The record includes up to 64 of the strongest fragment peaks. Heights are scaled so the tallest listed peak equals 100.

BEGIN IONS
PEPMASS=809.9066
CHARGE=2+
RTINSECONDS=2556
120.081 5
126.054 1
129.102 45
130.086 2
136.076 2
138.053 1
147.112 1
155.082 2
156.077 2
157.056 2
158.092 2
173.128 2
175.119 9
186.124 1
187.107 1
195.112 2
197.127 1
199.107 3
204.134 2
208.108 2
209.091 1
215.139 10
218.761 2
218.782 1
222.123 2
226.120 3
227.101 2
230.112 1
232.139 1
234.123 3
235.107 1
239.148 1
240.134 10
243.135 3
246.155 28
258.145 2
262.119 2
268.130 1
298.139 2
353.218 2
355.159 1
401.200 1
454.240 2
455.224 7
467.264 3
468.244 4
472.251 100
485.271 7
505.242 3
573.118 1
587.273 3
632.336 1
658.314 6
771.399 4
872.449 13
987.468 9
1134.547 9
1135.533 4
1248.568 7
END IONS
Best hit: LEKNFDTLADPEAR
Confidence: 0.99
PTMs: none | Neutral mass: 1617.799 Da
Fragment ions: 120.081: immonium F; 158.092: y1-NH3+; 175.119: y1+; 199.107: int(PE-CO); 209.091: int(PE-H2O); 215.139: a2+; 227.101: int(PE); 234.123: int(NF-CO); 240.134: int(EK-H2O); 243.135: b2+; 246.155: y2+; 258.145: int(EK); 262.119: int(NF); 298.139: int(PEA); 353.218: b3-H2O+; 401.200: int(DTLA); 454.240: y4-H2O+; 455.224: y4-NH3+; 467.264: b4-H2O+; 468.244: b4-NH3+; 472.251: y4+; 485.271: b4+; 505.242: int(KNFD); 587.273: y5+; 632.336: b5+; 658.314: y6+; 771.399: y7+; 872.449: y8+; 987.468: y9+; 1134.547: y10+; 1248.568: y11+

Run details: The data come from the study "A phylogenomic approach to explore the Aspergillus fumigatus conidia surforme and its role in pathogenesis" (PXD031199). Experimental condition: material: conidial surface peptides (trypsin shaving); medium: potato dextrose agar. Proteins were cut into peptides with trypsin. The instrument used was Q Exactive HF.